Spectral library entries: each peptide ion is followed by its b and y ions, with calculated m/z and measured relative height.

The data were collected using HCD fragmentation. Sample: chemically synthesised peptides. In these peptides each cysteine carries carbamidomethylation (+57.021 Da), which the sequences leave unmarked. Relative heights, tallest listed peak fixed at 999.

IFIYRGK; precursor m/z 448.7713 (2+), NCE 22
147.113 9 y1
204.134 14 y2
261.160 675 b2
318.695 115 y5²⁺
347.208 1 b5²⁺
360.235 29 y3
374.244 45 b3
392.229 403 y6²⁺
523.299 326 y4
636.383 999 y5
693.408 9 b5
750.430 7 b6
783.451 331 y6

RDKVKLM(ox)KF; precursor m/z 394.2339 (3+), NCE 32
166.086 807 y1
250.153 171 b4²⁺
272.135 516 b2
294.181 353 y2
314.200 380 b5²⁺
341.701 73 y5²⁺
370.742 281 b6²⁺
400.230 999 b3
441.217 142 y3
444.260 171 b7²⁺
455.283 35 y7²⁺
499.299 449 b4
508.308 271 b8²⁺
554.301 174 y4
627.394 323 b5
682.396 146 y5
740.478 212 b6
781.464 37 y6

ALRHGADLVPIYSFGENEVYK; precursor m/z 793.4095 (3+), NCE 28
147.113 32 y1
185.128 19 b2
310.176 62 y2
409.245 29 y3
417.733 999 b8²⁺
467.267 18 b9²⁺
493.235 18 y8²⁺
538.287 15 y4
572.335 50 b11²⁺
652.330 47 y5
653.867 23 b12²⁺
697.383 18 b13²⁺
781.373 30 y6
834.458 202 b8
838.394 173 y7
985.463 141 y8
1072.495 307 y9
1235.558 122 y10

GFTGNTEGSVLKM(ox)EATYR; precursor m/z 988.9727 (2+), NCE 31
175.119 761 y1
205.097 426 b2
306.145 242 b3
338.182 204 y2
439.230 145 y3
510.267 600 y4
578.257 269 b6
639.310 507 y5
750.872 255 y13²⁺
786.345 589 y6
836.404 209 y15²⁺
886.928 472 y16²⁺
914.440 999 y7
1027.524 490 y8
1270.646 983 y11

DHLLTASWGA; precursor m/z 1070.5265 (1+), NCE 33
253.093 734 b2
333.156 25 y3
366.177 999 b3
420.188 9 y4
479.261 279 b4
580.309 117 b5
592.273 6 y6
651.346 83 b6
705.357 4 y7
738.378 69 b7
818.441 3 y8
924.457 12 b8
955.500 5 y9
981.479 10 b9

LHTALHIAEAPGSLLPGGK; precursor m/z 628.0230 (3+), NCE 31
131.081 24 y3²⁺
147.113 233 y1
204.134 68 y2
251.150 642 b2
261.156 208 y3
337.193 542 b6²⁺
352.198 45 b3
358.208 999 y4
393.735 242 b7²⁺
413.245 530 y9²⁺
423.235 142 b4
429.253 233 b8²⁺
471.293 126 y5
493.775 356 b9²⁺
529.293 265 b10²⁺
536.319 193 b5
606.330 81 b12²⁺
649.846 114 b13²⁺
671.409 49 y7
673.378 237 b6
673.875 50 y14²⁺
706.388 79 b14²⁺
728.430 141 y8
786.462 58 b7
816.459 181 y17²⁺
825.483 600 y9
896.520 104 y10
986.542 61 b9
1025.563 124 y11
1057.579 92 b10
1096.600 206 y12

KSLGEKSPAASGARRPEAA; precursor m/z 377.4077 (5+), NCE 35
161.092 45 y2
216.134 54 b2
258.145 17 b5²⁺
300.171 6 b9³⁺
322.192 8 b6²⁺
329.177 6 y10³⁺
329.218 44 b3
350.198 7 y6²⁺
365.708 217 b7²⁺
385.717 15 y7²⁺
386.240 16 b4
387.187 51 y4
414.228 384 y8²⁺
414.235 384 b8²⁺
449.753 108 b9²⁺
457.744 999 y9²⁺
485.272 33 b10²⁺
493.262 704 y10²⁺
515.282 74 b5
528.781 73 y11²⁺
528.788 73 b11²⁺
543.289 23 y5
577.307 44 y12²⁺
620.823 24 y13²⁺
643.377 38 b6
684.871 7 y14²⁺
730.409 17 b7

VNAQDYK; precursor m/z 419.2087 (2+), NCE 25
147.113 123 y1
214.119 383 b2
285.156 94 b3
310.176 472 y2
425.203 150 y3
528.241 90 b5
553.262 113 y4
624.299 999 y5
738.342 978 y6

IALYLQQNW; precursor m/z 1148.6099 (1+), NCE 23
205.097 28 y1
298.213 53 b3
319.140 48 y2
447.199 184 y3
461.276 376 b4
574.360 309 b5
575.257 622 y4
688.341 414 y5
702.419 798 b6
830.477 999 b7
851.405 308 y6
944.520 919 b8
964.489 308 y7
1035.526 32 y8

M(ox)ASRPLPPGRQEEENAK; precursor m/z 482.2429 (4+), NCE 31
147.113 111 y1
218.150 68 y2
219.080 16 b2
231.610 28 b4²⁺
280.136 33 b5²⁺
332.193 33 y3
336.679 67 b6²⁺
385.205 19 b7²⁺
386.523 11 y10³⁺
418.874 132 y11³⁺
461.235 27 y4
530.755 44 y9²⁺
540.953 16 y14³⁺
569.964 267 y15³⁺
579.281 999 y10²⁺
590.278 14 y5
593.643 336 y16³⁺
627.807 516 y11²⁺
672.350 145 b6
684.349 11 y12²⁺
732.876 32 y13²⁺
733.364 32 b13²⁺
797.886 13 b14²⁺
847.379 13 y7
854.907 23 b15²⁺

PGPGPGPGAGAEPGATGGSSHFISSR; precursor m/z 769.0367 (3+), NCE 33
155.081 422 b2
175.119 105 y1
252.134 46 b3
262.151 62 y2
309.156 543 b4
349.183 326 y3
373.701 176 y6²⁺
406.208 52 b5
417.217 84 y7²⁺
460.733 74 y8²⁺
462.267 274 y4
463.230 146 b6
489.244 125 y9²⁺
517.754 295 y10²⁺
560.283 25 b7
568.278 491 y11²⁺
603.797 145 y12²⁺
609.336 419 y5
617.304 70 b8
632.307 95 y13²⁺
680.834 999 y14²⁺
688.341 182 b9
745.355 195 y15²⁺
745.363 195 b10
746.394 237 y6
809.384 47 y17²⁺
816.400 260 b11
833.426 183 y7
844.903 20 y18²⁺
848.887 31 b21²⁺
873.414 25 y19²⁺
920.458 108 y8
921.940 140 y20²⁺
922.422 148 b22²⁺
945.442 707 b12
950.451 40 y21²⁺
977.480 222 y9
978.964 29 b23²⁺
998.977 117 y22²⁺
1027.488 32 y23²⁺
1034.501 569 y10
1099.517 99 b14
1104.525 15 y25²⁺
1135.549 393 y11
1170.554 82 b15
1206.586 90 y12
1263.608 141 y13
1360.660 317 y14
1472.676 15 b19
1489.703 22 y15
1617.762 15 y17

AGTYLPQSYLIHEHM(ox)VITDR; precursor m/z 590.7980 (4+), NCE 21
129.066 21 b2
175.119 9 y1
230.114 55 b3
375.694 20 y6²⁺
391.194 14 y3
393.177 23 b4
460.575 10 y11³⁺
504.278 10 y4
506.261 59 b5
514.929 5 y12³⁺
543.940 12 y13³⁺
577.275 35 y9²⁺
603.346 7 y5
618.977 999 y15³⁺
619.638 334 b16³⁺
633.817 40 y10²⁺
656.672 322 y16³⁺
657.333 106 b17³⁺
690.359 59 y11²⁺
711.026 164 y17³⁺
744.709 57 y18³⁺
750.381 6 y6
763.716 58 y19³⁺
771.890 32 y12²⁺
815.406 58 y13²⁺
879.419 12 b15²⁺
879.436 12 y14²⁺
927.962 95 y15²⁺
928.954 32 b16²⁺
985.496 5 b17²⁺